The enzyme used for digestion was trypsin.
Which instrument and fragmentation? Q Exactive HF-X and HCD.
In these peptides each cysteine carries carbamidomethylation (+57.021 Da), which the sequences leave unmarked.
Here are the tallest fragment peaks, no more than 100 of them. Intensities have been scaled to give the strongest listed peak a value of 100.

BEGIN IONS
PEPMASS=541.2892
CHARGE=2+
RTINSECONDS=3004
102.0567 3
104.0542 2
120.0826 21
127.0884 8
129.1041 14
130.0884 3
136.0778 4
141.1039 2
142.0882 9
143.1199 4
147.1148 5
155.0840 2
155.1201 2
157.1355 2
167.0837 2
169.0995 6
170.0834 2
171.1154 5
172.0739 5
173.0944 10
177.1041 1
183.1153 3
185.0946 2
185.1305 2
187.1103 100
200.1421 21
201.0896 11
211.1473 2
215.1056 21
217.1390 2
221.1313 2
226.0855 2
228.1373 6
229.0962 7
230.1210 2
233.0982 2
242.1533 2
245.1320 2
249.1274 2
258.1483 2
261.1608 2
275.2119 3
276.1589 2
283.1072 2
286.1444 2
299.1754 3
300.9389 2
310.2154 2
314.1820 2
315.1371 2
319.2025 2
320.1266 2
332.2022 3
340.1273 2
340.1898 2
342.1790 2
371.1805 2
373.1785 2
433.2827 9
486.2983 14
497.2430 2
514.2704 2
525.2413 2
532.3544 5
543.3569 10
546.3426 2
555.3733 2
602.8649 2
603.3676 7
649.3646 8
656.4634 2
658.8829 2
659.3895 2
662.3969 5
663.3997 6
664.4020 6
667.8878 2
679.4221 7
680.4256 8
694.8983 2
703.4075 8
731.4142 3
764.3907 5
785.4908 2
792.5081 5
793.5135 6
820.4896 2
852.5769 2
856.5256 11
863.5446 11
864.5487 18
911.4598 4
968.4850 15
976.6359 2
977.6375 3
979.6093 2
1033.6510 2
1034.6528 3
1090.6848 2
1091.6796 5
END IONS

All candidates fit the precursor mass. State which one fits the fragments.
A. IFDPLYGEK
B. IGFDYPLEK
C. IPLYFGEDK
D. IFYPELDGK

Selected: B, IGFDYPLEK.

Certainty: 99%
Peak assignments: 102.0567: immonium E; 120.0826: immonium F; 129.1041: y1-18; 130.0884: y1-17; 136.0778: immonium Y; 143.1199: a2; 147.1148: y1; 171.1154: b2; 258.1483: y2-18; 276.1589: y2; 486.2983: y4; 649.3646: y5; 764.3907: y6; 911.4598: y7; 968.4850: y8